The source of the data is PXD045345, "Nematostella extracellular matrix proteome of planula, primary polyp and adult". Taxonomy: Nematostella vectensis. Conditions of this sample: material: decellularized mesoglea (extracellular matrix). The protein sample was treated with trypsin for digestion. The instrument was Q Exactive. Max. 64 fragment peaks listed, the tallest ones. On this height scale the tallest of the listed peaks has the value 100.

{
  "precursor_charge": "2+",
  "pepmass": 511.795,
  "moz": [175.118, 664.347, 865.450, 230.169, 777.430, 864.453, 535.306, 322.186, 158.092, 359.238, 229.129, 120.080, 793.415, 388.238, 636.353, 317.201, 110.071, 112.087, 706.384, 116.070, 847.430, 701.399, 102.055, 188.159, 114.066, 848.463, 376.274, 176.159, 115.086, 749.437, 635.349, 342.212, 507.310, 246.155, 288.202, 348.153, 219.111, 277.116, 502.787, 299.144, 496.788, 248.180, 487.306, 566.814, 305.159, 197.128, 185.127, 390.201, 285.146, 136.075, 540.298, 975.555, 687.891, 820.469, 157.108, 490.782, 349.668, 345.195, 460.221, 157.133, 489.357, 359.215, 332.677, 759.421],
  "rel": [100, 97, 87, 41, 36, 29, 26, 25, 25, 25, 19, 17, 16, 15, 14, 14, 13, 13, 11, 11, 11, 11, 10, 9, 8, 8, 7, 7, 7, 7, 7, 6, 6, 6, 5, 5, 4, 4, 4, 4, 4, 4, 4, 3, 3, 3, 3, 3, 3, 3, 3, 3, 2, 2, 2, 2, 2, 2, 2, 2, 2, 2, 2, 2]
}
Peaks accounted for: 175.118 y1 | 246.155 y2 | 359.238 y3 | 635.349 y5 | 706.384 y6 | 317.201 b1 | 388.238 b2 | 535.306 b3 | 664.347 b4 | 777.430 b5 | 848.463 b6 | 157.108 y1-H2O | 158.092 y1-NH3 | 229.129 y2-NH3 | 342.212 y3-NH3 | 759.421 b5-H2O | 507.310 a3 | 636.353 a4 | 749.437 a5 | 820.469 a6 | 502.787 p-H2O^2 | 157.133 internal LA-CO | 185.127 internal LA | 219.111 internal AF | 277.116 internal FE | 348.153 internal AFE | 390.201 internal FEL | 102.055 Imm-E | 112.087 Imm-R-NH3 | 120.080 Imm-F | 230.169 whole tag
Matches:
1. (+229.16)-SAFELAR: very strong, 99%
Chemical formula: C43[13C]4H76N11[15N]O13
Monoisotopic mass: 1021.5759 Da
Bond coverage: 6 of 6
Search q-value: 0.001
Precursor neutral mass: 1021.575 Da